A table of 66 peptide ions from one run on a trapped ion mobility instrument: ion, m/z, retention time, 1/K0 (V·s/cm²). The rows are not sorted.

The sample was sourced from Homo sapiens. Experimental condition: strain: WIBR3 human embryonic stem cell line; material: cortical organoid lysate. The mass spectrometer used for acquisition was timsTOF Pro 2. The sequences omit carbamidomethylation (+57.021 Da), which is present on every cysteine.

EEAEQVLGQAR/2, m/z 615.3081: 25.4 min, 1/K0 0.862
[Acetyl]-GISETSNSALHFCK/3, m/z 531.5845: 25.4 min, 1/K0 0.765
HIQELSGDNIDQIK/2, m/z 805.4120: 34.9 min, 1/K0 0.991
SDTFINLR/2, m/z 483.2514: 40.7 min, 1/K0 0.796
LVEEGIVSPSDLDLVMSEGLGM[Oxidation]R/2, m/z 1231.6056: 84.6 min, 1/K0 1.248
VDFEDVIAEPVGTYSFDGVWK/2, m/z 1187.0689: 89.7 min, 1/K0 1.222
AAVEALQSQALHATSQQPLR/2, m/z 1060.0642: 45.3 min, 1/K0 1.262
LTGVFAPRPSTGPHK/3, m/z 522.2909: 21.9 min, 1/K0 0.761
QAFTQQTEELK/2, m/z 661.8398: 25.0 min, 1/K0 0.931
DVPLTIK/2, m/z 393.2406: 35.1 min, 1/K0 0.719
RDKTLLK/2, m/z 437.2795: 2.8 min, 1/K0 0.802
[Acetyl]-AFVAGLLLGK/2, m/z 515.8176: 60.9 min, 1/K0 0.836
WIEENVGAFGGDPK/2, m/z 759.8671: 50.4 min, 1/K0 0.985
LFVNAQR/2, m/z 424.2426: 20.0 min, 1/K0 0.741
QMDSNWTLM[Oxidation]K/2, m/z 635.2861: 33.8 min, 1/K0 0.917
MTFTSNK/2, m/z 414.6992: 9.9 min, 1/K0 0.723
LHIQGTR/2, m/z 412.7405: 6.3 min, 1/K0 0.735
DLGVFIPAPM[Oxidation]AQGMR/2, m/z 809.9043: 64.8 min, 1/K0 0.999
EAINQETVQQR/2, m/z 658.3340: 14.7 min, 1/K0 0.899
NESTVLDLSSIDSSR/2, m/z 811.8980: 53.6 min, 1/K0 1.003
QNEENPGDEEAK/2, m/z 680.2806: 4.3 min, 1/K0 0.890
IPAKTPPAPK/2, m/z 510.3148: 9.4 min, 1/K0 0.903
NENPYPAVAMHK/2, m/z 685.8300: 22.1 min, 1/K0 0.914
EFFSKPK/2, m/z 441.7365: 13.3 min, 1/K0 0.754
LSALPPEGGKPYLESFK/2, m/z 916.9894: 51.2 min, 1/K0 1.161
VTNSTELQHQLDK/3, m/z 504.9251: 18.0 min, 1/K0 0.749
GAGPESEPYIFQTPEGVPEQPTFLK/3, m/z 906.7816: 72.6 min, 1/K0 0.940
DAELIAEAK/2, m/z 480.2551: 26.7 min, 1/K0 0.795
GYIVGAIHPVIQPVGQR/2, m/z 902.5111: 52.0 min, 1/K0 1.130
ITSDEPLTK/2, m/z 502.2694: 15.0 min, 1/K0 0.787
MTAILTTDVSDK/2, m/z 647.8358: 40.7 min, 1/K0 0.883
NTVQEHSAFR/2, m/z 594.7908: 8.3 min, 1/K0 0.866
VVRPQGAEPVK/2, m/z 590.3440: 9.4 min, 1/K0 0.884
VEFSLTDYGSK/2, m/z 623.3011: 47.5 min, 1/K0 0.893
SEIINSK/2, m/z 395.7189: 7.3 min, 1/K0 0.721
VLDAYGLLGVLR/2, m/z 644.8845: 79.0 min, 1/K0 0.938
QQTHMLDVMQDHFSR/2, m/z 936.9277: 41.4 min, 1/K0 1.076
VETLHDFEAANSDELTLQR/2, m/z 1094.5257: 52.8 min, 1/K0 1.171
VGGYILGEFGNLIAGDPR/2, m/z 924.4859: 83.5 min, 1/K0 1.080
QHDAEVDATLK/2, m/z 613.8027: 12.8 min, 1/K0 0.873
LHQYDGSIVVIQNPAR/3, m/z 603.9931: 43.5 min, 1/K0 0.803
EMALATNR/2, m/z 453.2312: 14.2 min, 1/K0 0.774
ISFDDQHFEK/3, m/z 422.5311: 30.6 min, 1/K0 0.715
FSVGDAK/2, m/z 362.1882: 13.6 min, 1/K0 0.693
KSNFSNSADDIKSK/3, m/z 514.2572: 7.9 min, 1/K0 0.777
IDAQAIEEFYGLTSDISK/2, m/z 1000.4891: 82.3 min, 1/K0 1.125
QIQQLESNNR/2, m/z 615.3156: 11.8 min, 1/K0 0.878
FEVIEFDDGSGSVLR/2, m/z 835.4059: 65.5 min, 1/K0 1.001
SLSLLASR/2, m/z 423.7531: 29.7 min, 1/K0 0.759
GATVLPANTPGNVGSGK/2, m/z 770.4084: 32.1 min, 1/K0 0.978
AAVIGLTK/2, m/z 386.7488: 23.3 min, 1/K0 0.713
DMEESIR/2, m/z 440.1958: 17.2 min, 1/K0 0.781
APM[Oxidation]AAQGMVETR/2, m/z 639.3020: 17.4 min, 1/K0 0.889
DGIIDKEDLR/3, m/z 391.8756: 28.5 min, 1/K0 0.708
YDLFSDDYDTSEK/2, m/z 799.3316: 50.8 min, 1/K0 0.995
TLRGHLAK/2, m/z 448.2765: 3.5 min, 1/K0 0.795
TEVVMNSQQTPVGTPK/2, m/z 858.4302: 31.9 min, 1/K0 1.021
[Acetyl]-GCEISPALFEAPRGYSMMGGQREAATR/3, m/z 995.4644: 29.1 min, 1/K0 1.074
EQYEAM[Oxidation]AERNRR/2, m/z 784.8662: 40.6 min, 1/K0 0.988
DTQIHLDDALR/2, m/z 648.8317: 41.8 min, 1/K0 0.930
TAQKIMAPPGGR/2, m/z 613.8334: 12.5 min, 1/K0 0.905
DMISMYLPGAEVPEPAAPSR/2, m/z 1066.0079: 74.1 min, 1/K0 1.154
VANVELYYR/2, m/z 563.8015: 37.0 min, 1/K0 0.880
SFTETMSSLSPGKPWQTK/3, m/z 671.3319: 51.1 min, 1/K0 0.844
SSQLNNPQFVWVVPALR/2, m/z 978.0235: 76.8 min, 1/K0 1.085
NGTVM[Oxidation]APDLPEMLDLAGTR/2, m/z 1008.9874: 74.3 min, 1/K0 1.119